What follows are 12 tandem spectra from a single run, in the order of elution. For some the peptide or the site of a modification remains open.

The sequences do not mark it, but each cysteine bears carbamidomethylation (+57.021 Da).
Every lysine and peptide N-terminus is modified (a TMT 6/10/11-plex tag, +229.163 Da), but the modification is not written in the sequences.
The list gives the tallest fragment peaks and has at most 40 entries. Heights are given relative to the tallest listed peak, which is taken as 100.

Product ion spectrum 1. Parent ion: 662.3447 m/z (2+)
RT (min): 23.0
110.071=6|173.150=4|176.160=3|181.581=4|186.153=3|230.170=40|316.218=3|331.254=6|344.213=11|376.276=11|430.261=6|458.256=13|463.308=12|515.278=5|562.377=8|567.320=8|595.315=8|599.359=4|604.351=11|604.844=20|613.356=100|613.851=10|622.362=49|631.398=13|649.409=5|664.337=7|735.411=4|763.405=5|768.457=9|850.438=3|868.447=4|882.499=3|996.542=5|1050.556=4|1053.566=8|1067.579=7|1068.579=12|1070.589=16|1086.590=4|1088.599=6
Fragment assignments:
y1 376.276
y2 463.308
y3 562.377
b1 344.213
b2 458.256
b3 595.315
y4-H3PO4 631.398
y5-H3PO4 768.457
y6-H3PO4 882.499
b4-H3PO4 664.337
b5-H3PO4 763.405
b6-H3PO4 850.438
a1 316.218
a2 430.261
a3 567.320
p-H3PO4++ 613.356
imm. H 110.071
intact tag 230.170
Possible peptides:
  NNHS(+79.97)VSK (99%)
Molecular formula: C47[13C]8H93N14[15N]2O19P
Error: -0.1 ppm
Protein's organism: Plasmodium falciparum
Residues the ladder does not order: none

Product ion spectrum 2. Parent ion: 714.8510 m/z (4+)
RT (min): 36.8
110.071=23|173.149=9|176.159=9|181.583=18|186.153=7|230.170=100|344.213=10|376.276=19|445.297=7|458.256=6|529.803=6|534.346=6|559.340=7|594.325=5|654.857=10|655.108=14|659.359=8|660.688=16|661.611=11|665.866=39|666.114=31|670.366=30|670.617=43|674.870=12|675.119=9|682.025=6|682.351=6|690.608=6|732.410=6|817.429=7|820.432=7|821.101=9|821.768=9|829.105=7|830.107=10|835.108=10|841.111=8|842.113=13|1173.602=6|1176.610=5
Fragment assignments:
y1 376.276
b1 344.213
b2 458.256
b5++ 529.803
b6++ 594.325
y2-H3PO4 445.297
y3-H3PO4 559.340
y5-H3PO4 817.429
intact tag 230.170
Possible peptides:
  NNNKEETS(+79.97)EKEENS(+79.97)K (55%)
  NNNKEET(+79.97)SEKEENS(+79.97)K (35%)
Protein's organism: Plasmodium falciparum

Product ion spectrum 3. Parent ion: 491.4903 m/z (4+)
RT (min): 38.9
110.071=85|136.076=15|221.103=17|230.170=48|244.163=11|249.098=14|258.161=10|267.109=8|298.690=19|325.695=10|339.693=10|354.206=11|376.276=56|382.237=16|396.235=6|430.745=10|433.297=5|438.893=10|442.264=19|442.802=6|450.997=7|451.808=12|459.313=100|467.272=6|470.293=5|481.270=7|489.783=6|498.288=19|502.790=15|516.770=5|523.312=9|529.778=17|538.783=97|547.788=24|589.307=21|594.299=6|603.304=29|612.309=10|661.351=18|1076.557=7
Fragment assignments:
y1 376.276
y2 523.312
b2++ 258.161
b3++ 339.693
b4++ 396.235
y2-CH4SO 459.313
y8-H3PO4++ 594.299
b2-NH3 498.288
b3-NH3 661.351
b5-H3PO4++ 430.745
b6-H3PO4++ 481.270
b7-H3PO4 1076.557
b7-H3PO4++ 538.783
b8-H3PO4++ 603.304
EH-H2O internal 249.098
EH internal 267.109
imm. H 110.071
imm. Y 136.076
intact tag 230.170
Possible peptides:
  REYIS(+79.97)TDEHM(+15.99)K (90%)
  REYIST(+79.97)DEHM(+15.99)K (5%)
Molecular formula: C75[13C]8H134N19[15N]2O29PS
Error: -0.1 ppm
Protein's organism: Plasmodium falciparum
Residues the ladder does not order: R1-E2, S5-H9

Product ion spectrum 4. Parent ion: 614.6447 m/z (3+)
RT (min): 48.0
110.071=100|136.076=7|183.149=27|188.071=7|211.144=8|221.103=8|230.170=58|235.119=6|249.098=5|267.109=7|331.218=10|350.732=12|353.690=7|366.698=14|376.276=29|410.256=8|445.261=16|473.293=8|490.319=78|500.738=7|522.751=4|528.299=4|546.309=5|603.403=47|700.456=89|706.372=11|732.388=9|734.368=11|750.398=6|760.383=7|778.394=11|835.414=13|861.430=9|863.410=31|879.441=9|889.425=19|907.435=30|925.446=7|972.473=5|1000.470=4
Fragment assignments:
y1 376.276
y2 490.319
y3 603.403
y4 700.456
y4++ 350.732
b1 331.218
b2 445.261
b3 546.309
y2-NH3 473.293
b3-H2O 528.299
b5-H3PO4 778.394
b6-H3PO4 907.435
b7-H3PO4++ 522.751
PL-CO internal 183.149
PL internal 211.144
HP internal 235.119
EH-H2O internal 249.098
EH internal 267.109
imm. H 110.071
imm. Y 136.076
intact tag 230.170
Possible peptides:
  TNTS(+79.97)YEHPLNK (95%)
  TNT(+79.97)SYEHPLNK (5%)
Molecular formula: C72[13C]8H127N18[15N]2O27P
Error: -0.2 ppm
Protein's organism: Plasmodium falciparum
Residues the ladder does not order: S4-H7

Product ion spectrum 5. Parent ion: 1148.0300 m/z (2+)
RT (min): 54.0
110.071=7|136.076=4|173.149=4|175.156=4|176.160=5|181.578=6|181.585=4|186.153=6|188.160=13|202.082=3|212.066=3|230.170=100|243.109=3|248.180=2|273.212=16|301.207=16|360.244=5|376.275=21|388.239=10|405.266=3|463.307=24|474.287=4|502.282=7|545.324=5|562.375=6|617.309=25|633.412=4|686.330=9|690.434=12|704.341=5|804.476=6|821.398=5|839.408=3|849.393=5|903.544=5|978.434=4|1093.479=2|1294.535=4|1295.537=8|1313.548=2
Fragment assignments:
y1 376.275
y2 463.307
y3 562.375
y4 633.412
y5 690.434
y6 804.476
y7 903.544
b1 301.207
b2 388.239
b3 502.282
b4 617.309
b5-H3PO4 686.330
b6-H3PO4 849.393
b7-H3PO4 978.434
b10-H3PO4 1294.535
a1 273.212
a2 360.244
a3 474.287
SN internal 202.082
NGA internal 243.109
imm. Y 136.076
intact tag 230.170
Possible peptides:
  ASNDS(+79.97)YENSDVNGAVSK (50%)
  ASNDSYENS(+79.97)DVNGAVSK (50%)
Protein's organism: Plasmodium falciparum

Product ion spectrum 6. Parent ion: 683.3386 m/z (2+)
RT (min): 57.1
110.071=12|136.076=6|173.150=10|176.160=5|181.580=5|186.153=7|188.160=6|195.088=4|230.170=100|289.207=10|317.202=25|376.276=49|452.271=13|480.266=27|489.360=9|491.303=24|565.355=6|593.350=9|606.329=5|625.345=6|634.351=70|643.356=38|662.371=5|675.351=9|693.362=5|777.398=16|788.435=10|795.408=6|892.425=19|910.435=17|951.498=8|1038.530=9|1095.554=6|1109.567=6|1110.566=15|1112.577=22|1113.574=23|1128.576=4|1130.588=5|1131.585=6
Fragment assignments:
y1 376.276
y2 491.303
y3 606.329
b1 317.202
b2 480.266
b3 593.350
y4-H3PO4 675.351
y5-H3PO4 788.435
y6-H3PO4 951.498
b4-H3PO4 662.371
b5-H3PO4 777.398
b6-H3PO4 892.425
a1 289.207
a2 452.271
a3 565.355
p-H3PO4++ 634.351
imm. Y 136.076
intact tag 230.170
Possible peptides:
  SYIS(+79.97)DDK (99%)
Molecular formula: C51[13C]8H95N10[15N]2O22P
Error: -0.3 ppm
Protein's organism: Plasmodium falciparum
Residues the ladder does not order: none

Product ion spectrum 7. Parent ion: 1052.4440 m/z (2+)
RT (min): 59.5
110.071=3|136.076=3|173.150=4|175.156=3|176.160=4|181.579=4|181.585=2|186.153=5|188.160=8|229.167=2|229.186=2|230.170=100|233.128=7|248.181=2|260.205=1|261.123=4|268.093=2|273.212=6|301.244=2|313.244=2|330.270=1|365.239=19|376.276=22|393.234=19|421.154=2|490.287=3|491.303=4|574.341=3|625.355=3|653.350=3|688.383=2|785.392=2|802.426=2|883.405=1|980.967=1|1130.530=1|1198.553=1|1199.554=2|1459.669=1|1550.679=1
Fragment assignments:
y1 376.276
y2 491.303
b1 393.234
b2 490.287
b3 653.350
y3-CH4SO 574.341
y4-CH4SO 688.383
y5-CH4SO 802.426
a1 365.239
a3 625.355
PYC internal 421.154
imm. Y 136.076
intact tag 230.170
Possible peptides:
  YPYCS(+79.97)EENNM(+15.99)DK (85%)
  other (15%)
Molecular formula: C80[13C]8H133N18[15N]2O33PS2
Error: +0.1 ppm
Protein's organism: Plasmodium falciparum
Residues the ladder does not order: C4-M10

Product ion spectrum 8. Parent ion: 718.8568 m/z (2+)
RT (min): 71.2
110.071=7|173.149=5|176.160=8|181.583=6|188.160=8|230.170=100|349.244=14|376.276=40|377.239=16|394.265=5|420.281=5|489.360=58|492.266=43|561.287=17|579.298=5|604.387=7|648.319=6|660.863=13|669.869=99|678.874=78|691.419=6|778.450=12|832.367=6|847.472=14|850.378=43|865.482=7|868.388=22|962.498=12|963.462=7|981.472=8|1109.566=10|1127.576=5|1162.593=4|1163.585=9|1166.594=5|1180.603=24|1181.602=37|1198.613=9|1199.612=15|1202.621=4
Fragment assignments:
y1 376.276
y2 489.360
y3 604.387
y4 691.419
y5 778.450
b1 377.239
b2 492.266
y6-H3PO4 847.472
y7-H3PO4 962.498
b3-H3PO4 561.287
b4-H3PO4 648.319
b6-H3PO4 850.378
b7-H3PO4 963.462
a1 349.244
p-H3PO4++ 669.869
intact tag 230.170
Possible peptides:
  FDS(+79.97)SSDIK (70%)
  FDSS(+79.97)SDIK (30%)
Protein's organism: Plasmodium falciparum

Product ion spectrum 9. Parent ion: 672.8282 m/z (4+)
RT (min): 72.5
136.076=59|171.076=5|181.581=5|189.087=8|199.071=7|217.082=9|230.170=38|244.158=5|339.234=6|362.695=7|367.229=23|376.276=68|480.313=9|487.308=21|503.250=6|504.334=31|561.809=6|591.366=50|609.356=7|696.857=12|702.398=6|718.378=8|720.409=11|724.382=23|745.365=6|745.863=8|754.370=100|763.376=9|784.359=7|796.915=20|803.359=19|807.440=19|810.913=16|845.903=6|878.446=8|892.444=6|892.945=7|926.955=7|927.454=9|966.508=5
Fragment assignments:
y1 376.276
y2 504.334
y3 591.366
y4 720.409
y5 807.440
b1 367.229
b2 480.313
b3 609.356
b4 724.382
b4++ 362.695
b6 966.508
b7++ 561.809
b11++ 803.359
y2-NH3 487.308
y2-NH3++ 244.158
y4-H2O 702.398
b10-H3PO4++ 696.857
b11-H3PO4++ 754.370
b12-H3PO4++ 810.913
b13-H3PO4++ 892.444
a1 339.234
SE-CO internal 189.087
SE-H2O internal 199.071
SE internal 217.082
imm. Y 136.076
intact tag 230.170
b13-H3PO4++ isotope 892.945
Possible peptides:
  HLEDLERSNS(+79.97)DIYSESQK (50%)
  HLEDLERS(+79.97)NSDIYSESQK (45%)
Protein's organism: Plasmodium falciparum

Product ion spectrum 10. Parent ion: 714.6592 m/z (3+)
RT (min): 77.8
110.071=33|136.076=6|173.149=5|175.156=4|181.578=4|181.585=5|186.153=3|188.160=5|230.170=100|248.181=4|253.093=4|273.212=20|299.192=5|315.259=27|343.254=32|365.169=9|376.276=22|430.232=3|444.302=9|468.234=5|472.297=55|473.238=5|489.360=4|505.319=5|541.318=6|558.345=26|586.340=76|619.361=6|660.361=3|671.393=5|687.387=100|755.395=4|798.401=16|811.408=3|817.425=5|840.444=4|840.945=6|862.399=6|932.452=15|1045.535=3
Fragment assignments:
y1 376.276
y2 505.319
y3 619.361
b5 862.399
y5-H3PO4 817.425
y6-H3PO4 932.452
y7-H3PO4 1045.535
b2-CH4SO 473.238
b5-CH4SO 798.401
imm. H 110.071
intact tag 230.170
Possible peptides:
  M(+15.99)CPLDHIDS(+79.97)ENEK (90%)
Molecular formula: C80[13C]8H143N20[15N]2O33PS2
Error: -0.9 ppm
Protein's organism: Plasmodium falciparum
Residues the ladder does not order: M1-D5, H6-E10

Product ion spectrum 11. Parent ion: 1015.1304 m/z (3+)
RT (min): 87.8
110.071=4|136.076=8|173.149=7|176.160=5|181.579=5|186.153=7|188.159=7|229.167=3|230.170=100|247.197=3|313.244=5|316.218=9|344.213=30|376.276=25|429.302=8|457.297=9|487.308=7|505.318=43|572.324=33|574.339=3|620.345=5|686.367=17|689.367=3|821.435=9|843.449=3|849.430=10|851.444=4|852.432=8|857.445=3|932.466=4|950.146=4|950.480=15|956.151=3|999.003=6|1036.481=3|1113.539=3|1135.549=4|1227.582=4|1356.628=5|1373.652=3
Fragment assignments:
y1 376.276
y2 505.318
b1 344.213
b2 457.297
b3 572.324
b4 686.367
b5 849.430
b6 950.480
b7 1113.539
b8 1227.582
b9 1356.628
b10++ 857.445
y2-H2O 487.308
y5-H3PO4 851.444
b6-H2O 932.466
b13-H3PO4++ 999.003
a1 316.218
a2 429.302
a5 821.435
imm. Y 136.076
intact tag 230.170
Possible peptides:
  NLDNYTYNEKVS(+79.97)DYS(+79.97)NEK (80%)
  NLDNYTYNEKVS(+79.97)DY(+79.97)SNEK (10%)
Protein's organism: Plasmodium falciparum

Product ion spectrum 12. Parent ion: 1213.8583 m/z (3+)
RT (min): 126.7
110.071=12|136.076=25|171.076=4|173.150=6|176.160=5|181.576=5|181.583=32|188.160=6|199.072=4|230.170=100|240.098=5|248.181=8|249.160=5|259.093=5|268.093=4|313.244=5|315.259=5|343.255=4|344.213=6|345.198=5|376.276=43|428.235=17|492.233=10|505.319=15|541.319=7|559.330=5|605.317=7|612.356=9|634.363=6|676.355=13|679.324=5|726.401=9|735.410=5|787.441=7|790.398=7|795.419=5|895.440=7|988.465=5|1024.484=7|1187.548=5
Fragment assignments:
y1 376.276
y2 505.319
y3 634.363
y4 735.410
y5 895.440
y6 1024.484
y7 1187.548
b2 492.233
b3 605.317
b4 676.355
b5 790.398
b2-CH4SO 428.235
b3-CH4SO 541.319
b4-CH4SO 612.356
b5-CH4SO 726.401
b7-H3PO4 988.465
imm. Y 136.076
intact tag 230.170
Possible peptides:
  M(+15.99)DLANS(+79.97)EQNYLEGDLTSDMYECTEEK (50%)
  M(+15.99)DLANSEQNY(+79.97)LEGDLTSDMYECTEEK (15%)
  M(+15.99)DLANSEQNYLEGDLTS(+79.97)DMYECTEEK (10%)
  M(+15.99)DLANSEQNYLEGDLT(+79.97)SDMYECTEEK (10%)
Protein's organism: Plasmodium falciparum

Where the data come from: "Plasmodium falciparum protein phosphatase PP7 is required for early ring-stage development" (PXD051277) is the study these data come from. Derived from Plasmodium falciparum 3D7. The study examines the role of the calcium-dependent phosphatase PP7 in asexual blood-stage Plasmodium falciparum using a rapamycin-inducible DiCre gene disruption line. Schizonts from vehicle (DMSO) and rapamycin-treated PP7-HA:loxP parasites (five replicates each) were pooled into one TMT10plex set for phosphoproteomics, so each run mixes both conditions. Recorded for this sample: strain: 3D7 DiCre PP7-HA:loxP; material: schizonts (saponin-lysed parasite pellet); medium: RPMI 1640 with Albumax II in human erythrocytes; extract: SMOAC phosphopeptide enrichment, basic reversed-phase fractionation; tmt channels: vehicle (DMSO) vs rapamycin-induced PP7 disruption, 5 each; fraction: fraction 4. Enzymatic digestion was performed using trypsin. Fragmentation: HCD; instrument: Orbitrap Eclipse.